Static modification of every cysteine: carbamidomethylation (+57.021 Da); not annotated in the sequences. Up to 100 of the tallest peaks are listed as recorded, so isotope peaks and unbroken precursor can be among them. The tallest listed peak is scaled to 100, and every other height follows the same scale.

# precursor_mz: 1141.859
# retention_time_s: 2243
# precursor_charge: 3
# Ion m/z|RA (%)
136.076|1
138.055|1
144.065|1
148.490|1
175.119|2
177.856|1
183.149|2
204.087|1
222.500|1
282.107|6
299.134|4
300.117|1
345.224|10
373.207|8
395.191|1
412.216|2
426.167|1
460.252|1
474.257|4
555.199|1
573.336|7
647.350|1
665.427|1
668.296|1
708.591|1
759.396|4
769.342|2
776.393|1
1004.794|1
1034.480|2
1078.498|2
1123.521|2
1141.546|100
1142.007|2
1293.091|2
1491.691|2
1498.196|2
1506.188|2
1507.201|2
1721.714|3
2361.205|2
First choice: DSPLPSNIQTGGTPTHVDDETGGIEEESKEQR - strong, 90%
Calculated monoisotopic mass: 3422.5710 Da
Cleavages seen: 9 of 31
From protein: Nuclear protein MDM1 (LOC552243, A0A7M7LT93)
Location: 871-902
Measured neutral mass: 3422.555 Da
Peak annotations: y1 = 175.119 | b3-18 = 282.107 | int(PSN) = 299.134 | b3 = 300.117 | b4-18 = 395.191 | int(LPSN) = 412.216 | y5 = 647.350 | y6 = 776.393 | y8 = 1034.480 | y19^2 = 1078.498 | y13 = 1491.691 | y28^2 = 1506.188 | y15 = 1721.714

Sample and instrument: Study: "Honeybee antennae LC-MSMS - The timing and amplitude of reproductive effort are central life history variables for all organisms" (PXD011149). Taxon: Apis mellifera. Protein digestion was performed with trypsin. These spectra were measured on Q Exactive.